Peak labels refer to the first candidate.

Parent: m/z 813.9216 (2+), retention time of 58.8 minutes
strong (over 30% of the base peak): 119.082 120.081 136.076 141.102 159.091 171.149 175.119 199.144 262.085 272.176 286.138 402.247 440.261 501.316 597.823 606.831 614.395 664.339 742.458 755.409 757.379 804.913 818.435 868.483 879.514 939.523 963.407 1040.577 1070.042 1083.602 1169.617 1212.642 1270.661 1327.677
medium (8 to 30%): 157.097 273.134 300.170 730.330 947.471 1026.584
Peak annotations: 175.119 (y1 +R), 402.247 (y3 +VQ), 501.316 (y4 +V), 614.395 (y5 +L), 742.458 (y6 +Q), 879.514 (y7 +H), 440.261 (y7 2+), 1026.584 (y8 +F), 1083.602 (y9 +G), 1212.642 (y10 +E), 606.831 (y10 2+), 1327.677 (y11 +D), 664.339 (y11 2+), 757.379 (y12 2+ +W), 300.170 (b2 +LW), 597.823 (y10-H2O 2+), 272.176 (a2), 804.913 (parent-H2O 2+), 171.149 (internal VV-CO), 199.144 (internal VV), 120.081 (imm(F)), 159.091 (imm(W))
Candidate: LWDEGFHQLVVQR 99%
Mods: none; Formula: C75H111N21O20; Error: -1.7 ppm; Bond coverage: 11 of 12; Protein: Mannosyl-oligosaccharide glucosidase (MOGS, Q13724); Species: Homo sapiens; Stretches of unproven order: V11-Q12

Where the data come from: The material is from Homo sapiens. Conditions of this sample: strain: HCA2-hTert; material: primary fibroblasts; genotype: ATG7 knockout; treatment: heavy SILAC labeling (13C6 Arg, 13C6 Lys); time: 2 days of labeling; medium: SILAC MEM with 15% dialyzed FBS; setting: confluent quiescent culture. MS2 fragmentation method: HCD.